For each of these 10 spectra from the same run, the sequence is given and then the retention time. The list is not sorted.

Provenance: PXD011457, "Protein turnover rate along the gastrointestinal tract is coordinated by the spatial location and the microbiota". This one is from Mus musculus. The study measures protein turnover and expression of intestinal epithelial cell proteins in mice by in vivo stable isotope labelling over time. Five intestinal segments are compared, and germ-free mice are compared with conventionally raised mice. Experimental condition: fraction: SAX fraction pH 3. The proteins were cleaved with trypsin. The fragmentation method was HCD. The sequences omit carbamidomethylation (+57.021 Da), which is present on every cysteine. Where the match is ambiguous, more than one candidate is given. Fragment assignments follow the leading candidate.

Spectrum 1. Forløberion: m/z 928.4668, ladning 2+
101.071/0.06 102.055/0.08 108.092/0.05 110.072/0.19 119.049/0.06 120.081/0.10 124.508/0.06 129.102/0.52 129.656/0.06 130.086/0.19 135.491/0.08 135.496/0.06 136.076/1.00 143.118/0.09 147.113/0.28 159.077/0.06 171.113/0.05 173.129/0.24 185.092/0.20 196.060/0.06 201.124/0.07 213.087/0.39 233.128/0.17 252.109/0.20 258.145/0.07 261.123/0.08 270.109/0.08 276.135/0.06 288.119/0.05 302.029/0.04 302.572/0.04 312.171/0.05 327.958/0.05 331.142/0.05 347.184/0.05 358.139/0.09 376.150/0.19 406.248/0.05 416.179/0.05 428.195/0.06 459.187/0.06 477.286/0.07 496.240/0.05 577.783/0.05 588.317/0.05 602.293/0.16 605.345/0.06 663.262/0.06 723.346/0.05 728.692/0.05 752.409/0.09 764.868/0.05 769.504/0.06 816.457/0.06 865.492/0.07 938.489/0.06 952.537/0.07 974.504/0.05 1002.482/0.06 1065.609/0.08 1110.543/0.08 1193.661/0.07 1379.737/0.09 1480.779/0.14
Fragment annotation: y1 147.113, y3 406.248, y4 477.286, y5 605.345, y6 752.409, y7 865.492, y8 952.537, y9 1065.609, y10 1193.661, y12 1379.737, y13 1480.779, b2 213.087, b3 376.150, b6 663.262, y1-H2O 129.102, y1-NH3 130.086, y5-NH3 588.317, b3-H2O 358.139, b4-H2O 459.187, a2 185.092, internal TG 159.077, internal IS-CO 173.129, internal IS 201.124, internal PY-CO 233.128, internal PY 261.123, internal TGE-H2O 270.109, internal FQ 276.135, internal TGE 288.119, internal QAM 331.142, internal TGEQ 416.179, immonium Q 101.071, immonium E 102.055, immonium F 120.081, immonium Y 136.076
Ranked matches:
1. DPYTGEQISLFQAMKK | 0.99
Recorded at 67.8 min

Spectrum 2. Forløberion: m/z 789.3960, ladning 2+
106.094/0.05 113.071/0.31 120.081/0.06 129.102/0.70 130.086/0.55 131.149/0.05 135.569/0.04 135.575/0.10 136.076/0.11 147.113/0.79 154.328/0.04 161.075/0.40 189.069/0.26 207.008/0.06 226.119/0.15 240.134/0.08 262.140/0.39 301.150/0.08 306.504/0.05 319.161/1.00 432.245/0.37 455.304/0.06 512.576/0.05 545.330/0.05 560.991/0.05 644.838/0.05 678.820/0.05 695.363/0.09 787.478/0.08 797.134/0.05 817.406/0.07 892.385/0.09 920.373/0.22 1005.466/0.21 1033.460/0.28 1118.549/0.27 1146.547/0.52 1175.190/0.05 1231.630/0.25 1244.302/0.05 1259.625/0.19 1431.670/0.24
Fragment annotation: y1 147.113, y2 262.140, y3 319.161, y4 432.245, y5 545.330, y11^2 644.838, y12^2 695.363, b2 189.069, b8 920.373, b9 1033.460, b10 1146.547, b11 1259.625, b13 1431.670, y1-H2O 129.102, y1-NH3 130.086, y3-H2O 301.150, a2 161.075, a8 892.385, a9 1005.466, a10 1118.549, a11 1231.630
Ranked matches:
1. GMTSEERELLIGDK | 0.99
Recorded at 41.5 min

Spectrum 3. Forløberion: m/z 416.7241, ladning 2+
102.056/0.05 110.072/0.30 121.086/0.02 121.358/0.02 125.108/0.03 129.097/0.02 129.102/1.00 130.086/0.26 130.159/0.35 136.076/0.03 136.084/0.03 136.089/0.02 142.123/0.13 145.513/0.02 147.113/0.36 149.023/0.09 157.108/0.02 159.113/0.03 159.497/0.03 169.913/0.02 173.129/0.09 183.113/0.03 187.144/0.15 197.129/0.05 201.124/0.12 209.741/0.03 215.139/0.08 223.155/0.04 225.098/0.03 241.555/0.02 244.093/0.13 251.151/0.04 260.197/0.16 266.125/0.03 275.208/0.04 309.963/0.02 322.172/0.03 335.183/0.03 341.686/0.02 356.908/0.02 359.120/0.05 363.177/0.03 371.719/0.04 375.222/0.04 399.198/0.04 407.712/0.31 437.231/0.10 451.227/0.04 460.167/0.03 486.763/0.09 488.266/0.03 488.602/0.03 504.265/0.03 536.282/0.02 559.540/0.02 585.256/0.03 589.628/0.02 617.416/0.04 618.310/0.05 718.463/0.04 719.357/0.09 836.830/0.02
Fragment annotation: y1 147.113, y2 260.197, y3 375.222, y4 504.265, y5 618.310, y6 719.357, b2 215.139, y1-H2O 129.102, y1-NH3 130.086, b2-H2O 197.129, a2 187.144, internal NED 359.120, internal TNED 460.167, immonium E 102.056
Ranked matches:
1. LTNEDIK | 0.99
Recorded at 7.0 min

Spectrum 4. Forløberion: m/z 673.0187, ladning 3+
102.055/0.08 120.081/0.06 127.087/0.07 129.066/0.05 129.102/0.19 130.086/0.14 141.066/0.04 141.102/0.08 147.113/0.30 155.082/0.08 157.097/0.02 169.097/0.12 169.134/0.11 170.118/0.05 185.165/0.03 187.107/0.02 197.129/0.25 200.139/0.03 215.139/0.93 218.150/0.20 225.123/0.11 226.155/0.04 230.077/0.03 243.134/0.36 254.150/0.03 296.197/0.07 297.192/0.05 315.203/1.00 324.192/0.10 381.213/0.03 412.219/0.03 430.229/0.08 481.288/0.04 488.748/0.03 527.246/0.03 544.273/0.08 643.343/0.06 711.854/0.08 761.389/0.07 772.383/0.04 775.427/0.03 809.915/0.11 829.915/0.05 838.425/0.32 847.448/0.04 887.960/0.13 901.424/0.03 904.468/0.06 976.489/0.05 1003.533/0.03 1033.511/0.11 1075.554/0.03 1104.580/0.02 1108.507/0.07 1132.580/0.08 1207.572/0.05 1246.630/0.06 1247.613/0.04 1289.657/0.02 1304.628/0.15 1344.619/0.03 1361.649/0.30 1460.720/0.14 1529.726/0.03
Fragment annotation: y1 147.113, y2 218.150, y3 315.203, y4 430.229, y5 544.273, y6 643.343, y7 772.383, y8 901.424, y12^2 711.854, y13^2 761.389, y14^2 809.915, y15^2 838.425, y16^2 887.960, b2 243.134, y1-H2O 129.102, y1-NH3 130.086, y2-H2O 200.139, y3-H2O 297.192, y4-H2O 412.219, y5-NH3 527.246, y15-NH3^2 829.915, b2-H2O 225.123, b3-H2O 324.192, b4-H2O 381.213, a1 102.055, a2 215.139, internal GP-CO 127.087, internal PA-CO 141.102, internal GP 155.082, internal VG 157.097, internal PA 169.097, internal PV-CO 169.134, internal PV 197.129, internal ND 230.077, internal VGP 254.150, immonium F 120.081
Ranked matches:
1. ELVGPVARFFEEVNDPAK | 0.99
Recorded at 100.8 min

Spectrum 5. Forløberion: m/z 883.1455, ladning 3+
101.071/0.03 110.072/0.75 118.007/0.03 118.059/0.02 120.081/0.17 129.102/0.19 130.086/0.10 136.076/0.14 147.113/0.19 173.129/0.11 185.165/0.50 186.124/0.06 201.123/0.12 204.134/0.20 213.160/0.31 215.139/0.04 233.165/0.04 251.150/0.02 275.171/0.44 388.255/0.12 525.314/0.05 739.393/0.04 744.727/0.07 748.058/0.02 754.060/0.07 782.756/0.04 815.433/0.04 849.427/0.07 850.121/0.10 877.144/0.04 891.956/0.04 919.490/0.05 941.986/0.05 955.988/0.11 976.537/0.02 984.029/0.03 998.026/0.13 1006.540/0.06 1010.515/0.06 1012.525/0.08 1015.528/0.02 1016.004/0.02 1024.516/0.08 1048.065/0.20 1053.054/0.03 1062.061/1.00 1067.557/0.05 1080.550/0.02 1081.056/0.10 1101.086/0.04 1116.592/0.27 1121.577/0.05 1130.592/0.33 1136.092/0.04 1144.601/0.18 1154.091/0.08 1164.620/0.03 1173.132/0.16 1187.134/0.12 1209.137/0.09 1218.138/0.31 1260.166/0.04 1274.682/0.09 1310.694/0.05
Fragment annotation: y1 147.113, y2 204.134, y3 275.171, y4 388.255, y5 525.314, y16^2 919.490, y19^2 1101.086, y20^2 1144.601, y21^2 1218.138, y22^2 1274.682, y22^3 850.121, b2 213.160, b14^2 849.427, b17^2 998.026, b18^2 1062.061, b19^2 1130.592, b20^2 1187.134, y1-H2O 129.102, y1-NH3 130.086, y2-H2O 186.124, y20-NH3^2 1136.092, y21-H2O^2 1209.137, b18-H2O^2 1053.054, b19-H2O^2 1121.577, a2 185.165, precursor-H2O^3 877.144, internal LS-CO 173.129, internal LS 201.123, internal HL 251.150, immonium Q 101.071, immonium H 110.072, immonium F 120.081, immonium Y 136.076
Ranked matches:
1. VLFSSYLSETRREELLAQHLAGK | 0.99
Recorded at 80.9 min

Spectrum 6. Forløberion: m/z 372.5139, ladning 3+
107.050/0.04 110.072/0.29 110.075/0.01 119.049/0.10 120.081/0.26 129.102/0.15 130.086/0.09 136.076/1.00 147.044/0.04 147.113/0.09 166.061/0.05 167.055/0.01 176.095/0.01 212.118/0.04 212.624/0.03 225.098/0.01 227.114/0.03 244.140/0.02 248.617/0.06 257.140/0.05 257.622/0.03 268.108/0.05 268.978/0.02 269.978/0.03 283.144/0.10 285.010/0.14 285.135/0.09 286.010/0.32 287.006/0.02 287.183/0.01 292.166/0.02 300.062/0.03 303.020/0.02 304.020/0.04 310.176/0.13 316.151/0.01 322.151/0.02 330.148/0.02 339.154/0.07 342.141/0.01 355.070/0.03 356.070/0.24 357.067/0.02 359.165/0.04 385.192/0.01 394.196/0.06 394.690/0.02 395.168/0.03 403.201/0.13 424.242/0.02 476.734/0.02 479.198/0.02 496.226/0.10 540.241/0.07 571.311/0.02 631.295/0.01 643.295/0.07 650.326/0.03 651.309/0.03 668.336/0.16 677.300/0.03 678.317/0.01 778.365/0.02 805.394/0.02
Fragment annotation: y1 147.113, y2 310.176, y5 668.336, y6 805.394, y6^2 403.201, y7^2 476.734, y1-H2O 129.102, y1-NH3 130.086, y2-H2O 292.166, y5-H2O 650.326, y5-NH3 651.309, y6-H2O^2 394.196, y6-NH3^2 394.690, b6-NH3^2 395.168, a2 283.144, internal HS 225.098, internal SR 244.140, internal FH-CO 257.140, internal FH 285.135, internal SRD 359.165, internal HSRD 496.226, immonium H 110.072, immonium F 120.081, immonium Y 136.076
Ranked matches:
1. YFHSRDYK | 0.99
Recorded at 5.5 min

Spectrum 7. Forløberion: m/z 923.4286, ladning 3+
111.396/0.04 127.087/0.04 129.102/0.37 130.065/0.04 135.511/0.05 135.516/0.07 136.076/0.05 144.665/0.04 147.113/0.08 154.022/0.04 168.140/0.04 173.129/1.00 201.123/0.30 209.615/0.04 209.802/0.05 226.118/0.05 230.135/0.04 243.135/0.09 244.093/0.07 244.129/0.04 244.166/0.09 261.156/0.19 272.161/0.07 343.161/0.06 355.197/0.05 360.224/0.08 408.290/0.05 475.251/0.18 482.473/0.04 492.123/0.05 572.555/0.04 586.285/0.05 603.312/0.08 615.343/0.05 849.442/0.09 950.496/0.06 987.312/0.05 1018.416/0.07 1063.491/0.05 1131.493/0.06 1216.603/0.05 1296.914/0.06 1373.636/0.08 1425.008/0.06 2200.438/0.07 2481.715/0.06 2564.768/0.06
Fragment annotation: y1 147.113, y2 261.156, y3 360.224, y4 475.251, y5 603.312, y7 849.442, y8 950.496, b2 201.123, b3 272.161, b12 1373.636, y1-H2O 129.102, y2-NH3 244.129, y5-NH3 586.285, a2 173.129, a3 244.166, internal LE 243.135, internal QD 244.093, internal VQD 343.161
Ranked matches:
1. SIADAEDRCILEGNNCTFVQDVNK | 0.99
Recorded at 63.3 min

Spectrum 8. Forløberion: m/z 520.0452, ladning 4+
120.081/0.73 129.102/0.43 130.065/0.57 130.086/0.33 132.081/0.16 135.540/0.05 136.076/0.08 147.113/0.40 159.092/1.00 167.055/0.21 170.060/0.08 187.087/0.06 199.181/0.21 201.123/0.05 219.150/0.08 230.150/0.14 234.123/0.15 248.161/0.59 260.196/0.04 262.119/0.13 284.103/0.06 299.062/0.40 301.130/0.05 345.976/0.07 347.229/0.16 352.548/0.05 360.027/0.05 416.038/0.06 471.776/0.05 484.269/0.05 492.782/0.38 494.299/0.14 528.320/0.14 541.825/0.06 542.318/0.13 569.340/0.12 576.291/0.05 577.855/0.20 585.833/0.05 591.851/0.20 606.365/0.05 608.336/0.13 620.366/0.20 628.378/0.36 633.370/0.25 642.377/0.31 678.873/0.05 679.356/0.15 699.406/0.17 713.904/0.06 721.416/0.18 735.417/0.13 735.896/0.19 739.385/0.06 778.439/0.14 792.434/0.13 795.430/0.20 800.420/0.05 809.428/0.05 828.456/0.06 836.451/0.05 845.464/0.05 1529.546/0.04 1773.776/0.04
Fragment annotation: y1 147.113, y2 248.161, y3 347.229, y4 494.299, y5 608.336, b6 699.406, b7 828.456, b8^2 492.782, b9^2 542.318, b10^2 591.851, b11^2 642.377, b12^2 735.417, b13^2 792.434, y1-H2O 129.102, y1-NH3 130.086, y2-H2O 230.150, y13-H2O^2 795.430, b8-NH3^2 484.269, b11-H2O^2 633.370, a2 199.181, internal VT 201.123, internal NF-CO 234.123, internal NF 262.119, internal WN 301.130, immonium F 120.081, immonium W 159.092
Ranked matches:
1. LLRSQTERVVTWNFVTK | 0.99
Recorded at 54.2 min

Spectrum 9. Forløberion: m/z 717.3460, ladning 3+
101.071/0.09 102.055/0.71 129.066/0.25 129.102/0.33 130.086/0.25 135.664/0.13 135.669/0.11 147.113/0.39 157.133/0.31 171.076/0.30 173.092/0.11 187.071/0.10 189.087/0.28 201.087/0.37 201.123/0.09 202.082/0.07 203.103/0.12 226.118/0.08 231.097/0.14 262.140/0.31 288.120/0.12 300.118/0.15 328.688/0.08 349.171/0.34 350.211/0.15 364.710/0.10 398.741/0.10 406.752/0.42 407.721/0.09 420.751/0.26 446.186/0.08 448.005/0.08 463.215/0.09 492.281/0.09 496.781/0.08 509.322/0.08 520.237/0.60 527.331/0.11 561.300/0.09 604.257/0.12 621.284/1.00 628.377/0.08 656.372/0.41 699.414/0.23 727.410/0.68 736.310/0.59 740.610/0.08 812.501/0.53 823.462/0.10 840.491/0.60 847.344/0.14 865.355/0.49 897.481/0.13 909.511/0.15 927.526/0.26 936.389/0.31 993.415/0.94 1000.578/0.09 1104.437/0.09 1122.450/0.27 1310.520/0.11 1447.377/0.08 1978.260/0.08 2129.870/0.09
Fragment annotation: y1 147.113, y2 262.140, y3 349.171, y4 463.215, y5 520.237, y6 621.284, y7 736.310, y8 865.355, y9 936.389, y10 993.415, y11 1122.450, b4 527.331, b5 656.372, b5^2 328.688, b6 727.410, b7 840.491, b7^2 420.751, b8 927.526, y1-H2O 129.102, y1-NH3 130.086, y4-NH3 446.186, y6-NH3 604.257, y8-H2O 847.344, y11-H2O 1104.437, b4-H2O 509.322, b7-NH3 823.462, b8-H2O 909.511, a5 628.377, a6 699.414, a7 812.501, internal GA-CO 101.071, internal GA 129.066, internal ST-H2O 171.076, internal EA-CO 173.092, internal EG 187.071, internal ST 189.087, internal EA 201.087, internal LS 201.123, internal NS 202.082, internal TE-CO 203.103, internal TE 231.097, internal TEG 288.120, immonium E 102.055
Ranked matches:
1. RKLEEALSTEGAEDTGNSDK | 0.99
Recorded at 17.6 min

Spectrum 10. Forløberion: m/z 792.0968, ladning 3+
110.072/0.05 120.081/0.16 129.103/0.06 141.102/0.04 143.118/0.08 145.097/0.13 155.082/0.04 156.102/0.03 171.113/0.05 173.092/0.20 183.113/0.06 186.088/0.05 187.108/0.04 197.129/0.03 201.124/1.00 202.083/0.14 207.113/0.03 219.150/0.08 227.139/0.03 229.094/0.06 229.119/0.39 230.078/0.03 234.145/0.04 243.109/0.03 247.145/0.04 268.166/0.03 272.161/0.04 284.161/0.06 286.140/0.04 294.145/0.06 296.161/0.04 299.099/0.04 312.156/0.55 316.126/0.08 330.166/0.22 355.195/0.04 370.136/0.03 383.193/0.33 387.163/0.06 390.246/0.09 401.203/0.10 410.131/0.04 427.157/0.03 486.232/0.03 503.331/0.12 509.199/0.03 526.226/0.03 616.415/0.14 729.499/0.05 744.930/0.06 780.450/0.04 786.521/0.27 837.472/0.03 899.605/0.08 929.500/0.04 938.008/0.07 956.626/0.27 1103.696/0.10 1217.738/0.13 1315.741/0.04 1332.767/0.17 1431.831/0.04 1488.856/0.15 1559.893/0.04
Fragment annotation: y2 234.145, y3 390.246, y4 503.331, y5 616.415, y6 729.499, y7 786.521, y8 899.605, y9 956.626, y10 1103.696, y11 1217.738, y12 1332.767, y13 1431.831, y14 1488.856, y14^2 744.930, y15 1559.893, y15^2 780.450, y16^2 837.472, y18^2 938.008, b2 229.119, b3 330.166, b4 401.203, y1-H2O 129.103, y12-NH3 1315.741, y18-NH3^2 929.500, b3-H2O 312.156, b4-H2O 383.193, a2 201.124, internal AV-CO 143.118, internal TA-CO 145.097, internal TA-H2O 155.082, internal AV 171.113, internal TA 173.092, internal NA 186.088, internal VS 187.108, internal SN 202.083, internal NN 229.094, internal DN 230.078, internal NAG 243.109, internal TAV 272.161, internal SNN 316.126, internal SNNA 387.163, immonium F 120.081
Ranked matches:
1. DLTAVSNNAGVDNFGLGLLLRSK | 0.99
Recorded at 100.9 min